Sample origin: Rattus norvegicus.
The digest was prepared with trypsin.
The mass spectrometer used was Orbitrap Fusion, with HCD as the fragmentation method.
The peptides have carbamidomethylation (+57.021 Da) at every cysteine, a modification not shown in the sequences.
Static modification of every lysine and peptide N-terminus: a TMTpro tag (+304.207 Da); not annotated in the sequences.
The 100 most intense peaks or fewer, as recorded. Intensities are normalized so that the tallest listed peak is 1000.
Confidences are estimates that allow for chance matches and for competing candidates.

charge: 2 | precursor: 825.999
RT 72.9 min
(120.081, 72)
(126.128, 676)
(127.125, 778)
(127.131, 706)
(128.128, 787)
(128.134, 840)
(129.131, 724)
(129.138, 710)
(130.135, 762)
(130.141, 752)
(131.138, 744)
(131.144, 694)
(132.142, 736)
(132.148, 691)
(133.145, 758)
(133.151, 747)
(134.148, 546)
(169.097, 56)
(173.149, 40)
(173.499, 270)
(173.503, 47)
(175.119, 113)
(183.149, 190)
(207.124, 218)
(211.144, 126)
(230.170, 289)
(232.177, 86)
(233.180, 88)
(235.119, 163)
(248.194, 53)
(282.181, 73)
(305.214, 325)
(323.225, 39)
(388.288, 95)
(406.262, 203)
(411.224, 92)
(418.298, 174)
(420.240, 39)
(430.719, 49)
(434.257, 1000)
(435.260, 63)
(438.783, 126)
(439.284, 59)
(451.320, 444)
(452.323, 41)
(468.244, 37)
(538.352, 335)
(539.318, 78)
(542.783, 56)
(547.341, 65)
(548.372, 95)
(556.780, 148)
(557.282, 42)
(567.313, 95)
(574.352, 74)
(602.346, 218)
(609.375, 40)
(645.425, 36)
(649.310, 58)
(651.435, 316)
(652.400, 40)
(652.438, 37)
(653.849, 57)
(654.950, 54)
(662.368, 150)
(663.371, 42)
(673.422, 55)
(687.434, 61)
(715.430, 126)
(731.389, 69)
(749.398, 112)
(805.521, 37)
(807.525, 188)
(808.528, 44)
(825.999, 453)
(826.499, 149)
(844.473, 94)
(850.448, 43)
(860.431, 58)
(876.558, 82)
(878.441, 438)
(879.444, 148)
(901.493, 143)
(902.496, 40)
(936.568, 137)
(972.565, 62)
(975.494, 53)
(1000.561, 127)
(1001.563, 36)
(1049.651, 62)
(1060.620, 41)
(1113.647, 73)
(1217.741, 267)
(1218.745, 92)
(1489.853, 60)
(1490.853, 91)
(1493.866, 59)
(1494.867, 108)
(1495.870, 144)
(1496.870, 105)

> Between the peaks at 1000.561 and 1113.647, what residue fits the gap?
Subtraction gives 113.086, which matches the residue mass of leucine or isoleucine (L/I) (113.084).

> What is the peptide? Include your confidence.
  EPALEGVLSK | high, 99%

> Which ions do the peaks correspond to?
434.26	b1
128.13	reporter ion
128.13	reporter ion
127.13	reporter ion
130.14	reporter ion
133.15	reporter ion
130.14	reporter ion
133.15	reporter ion
131.14	reporter ion
132.14	reporter ion
129.13	reporter ion
129.14	reporter ion
127.13	reporter ion
131.14	reporter ion
132.15	reporter ion
126.13	reporter ion
134.15	reporter ion
826.00	precursor^2
451.32	y1
538.35	y2
305.21	whole tag
651.44	y3
1217.74	y9
602.35	b3
406.26	a1
807.53	y5
826.50	precursor^2+i
901.49	b6
936.57	y6
1000.56	b7
715.43	b4
567.31	PALEGV internal
844.47	b5
1218.75	y9+i
411.22	PALE internal
574.35	a3
282.18	PAL internal
1113.65	b8
435.26	b1+i
972.57	a7
1049.65	y7
687.43	a4
808.53	y5+i
452.32	y1+i
609.38	y9^2
902.50	b6+i
468.24	PALEG internal
652.44	y3+i
1001.56	b7+i

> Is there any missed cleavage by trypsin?
Count: 0.